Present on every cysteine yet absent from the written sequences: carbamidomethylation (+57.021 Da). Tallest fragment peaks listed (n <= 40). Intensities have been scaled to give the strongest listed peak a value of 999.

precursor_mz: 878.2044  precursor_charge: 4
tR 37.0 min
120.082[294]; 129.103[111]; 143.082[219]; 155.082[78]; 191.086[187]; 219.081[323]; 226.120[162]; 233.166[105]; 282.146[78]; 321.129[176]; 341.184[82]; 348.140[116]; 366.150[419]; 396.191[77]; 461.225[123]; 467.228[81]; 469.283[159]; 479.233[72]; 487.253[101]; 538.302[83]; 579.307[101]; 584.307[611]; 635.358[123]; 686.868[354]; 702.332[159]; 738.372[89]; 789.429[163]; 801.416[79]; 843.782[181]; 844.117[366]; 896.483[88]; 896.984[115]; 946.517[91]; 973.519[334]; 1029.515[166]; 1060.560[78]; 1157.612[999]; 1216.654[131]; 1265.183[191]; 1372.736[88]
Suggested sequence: SMFLSTAATAPPSSSKPGPPPQSKPNSSFRPPQK, 90%
Theoretical neutral mass: 3508.7773 Da | Mass error: +3.2 ppm | Explained intensity: 85% | Backbone bonds with an ion: 12 of 33 | Protein: Serine/threonine-protein kinase PAK 6 (PAK6, Q9NQU5) | Organism: Homo sapiens | Observed mass: 3508.788 Da | Stretches of unproven order: S1-M2, S5-A10, P12-K16, P17-G18, P19-Q22, S23-K24, S27-R30, P31-K34
Assigned peaks:
y(10)+	1157.61
internal PPSSSK	584.31
b(3)+	366.15
y(24)+++ iso1	844.12
y(12)++	686.87
y(18)++	973.52
b(2)+	219.08
imm(F)	120.08
internal AA	143.08
y(24)++	1265.18
a(2)+	191.09
y(24)+++	843.78
internal PQ	226.12
y(4)+	469.28
y(23)++	1216.65
b(4)-H2O+	461.23
internal PPPQSK	635.36
b(3)-H2O+	348.14
y(16)++ iso1	896.98
y(1)-H2O+	129.10
internal PSSSK	487.25
y(10)++	579.31
y(8)+	946.52
y(12)+	1372.74
y(16)++	896.48
internal PPQSK	538.30
internal ATAP	341.18
internal PG	155.08
y(9)+	1060.56
internal PPS	282.15
b(4)+	479.23

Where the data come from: This sample is of Homo sapiens origin. The digest was prepared with trypsin. These are HCD spectra.